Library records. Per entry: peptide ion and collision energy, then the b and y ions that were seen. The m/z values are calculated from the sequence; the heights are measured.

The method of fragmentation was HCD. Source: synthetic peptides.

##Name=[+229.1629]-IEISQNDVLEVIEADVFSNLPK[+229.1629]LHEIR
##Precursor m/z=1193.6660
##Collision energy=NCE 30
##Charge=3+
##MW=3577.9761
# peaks
175.12(40) y1
288.20(38) y2
343.25(57) b1
472.30(38) b2
554.30(30) y4
561.35(65) y7^2+
585.38(38) b3
617.90(17) y8^2+
718.43(16) y10^2+
791.97(70) y11^2+
841.50(100) y12^2+
899.01(29) y13^2+
1029.54(51) b7
1055.60(30) y16^2+
1121.70(97) y7
1128.61(57) b8
1275.73(26) y20^2+
1370.74(35) b10
1435.86(30) y10
1469.80(27) b11
1497.81(26) y24^2+
1582.93(35) y11
1711.93(53) b13

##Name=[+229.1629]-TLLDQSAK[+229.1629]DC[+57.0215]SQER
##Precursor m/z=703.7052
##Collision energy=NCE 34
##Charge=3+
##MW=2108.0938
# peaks
175.12(69) y1
304.16(6) y2
331.22(25) b1
432.22(4) y3
444.30(27) b2
519.25(6) y4
557.39(19) b3
576.29(5) y7^2+
611.81(8) y8^2+
655.32(10) y9^2+
658.40(27) b8^2+
672.41(91) b4
679.28(72) y5
715.92(88) b9^2+
719.35(100) y10^2+
776.86(10) y11^2+
794.31(9) y6
795.93(8) b10^2+
800.47(9) b5
833.41(13) y12^2+
839.45(7) b11^2+
887.50(5) b6
889.95(17) y13^2+
903.48(9) b12^2+
958.54(4) b7
968.00(37) b13^2+
1151.57(2) y7

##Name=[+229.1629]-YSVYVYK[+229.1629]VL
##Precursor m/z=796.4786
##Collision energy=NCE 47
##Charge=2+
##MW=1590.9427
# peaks
231.17(18) y2
393.23(49) b1
480.27(100) b2
579.33(58) b3
588.43(13) y3
742.40(57) b4
751.49(12) y4
841.47(23) b5

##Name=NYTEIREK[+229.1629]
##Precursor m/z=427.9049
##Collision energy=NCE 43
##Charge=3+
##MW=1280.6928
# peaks
253.16(12) y2^2+
331.21(26) y3^2+
376.28(45) y1
387.76(100) y4^2+
452.28(44) y5^2+
502.80(45) y6^2+
505.32(41) y2
584.33(5) y7^2+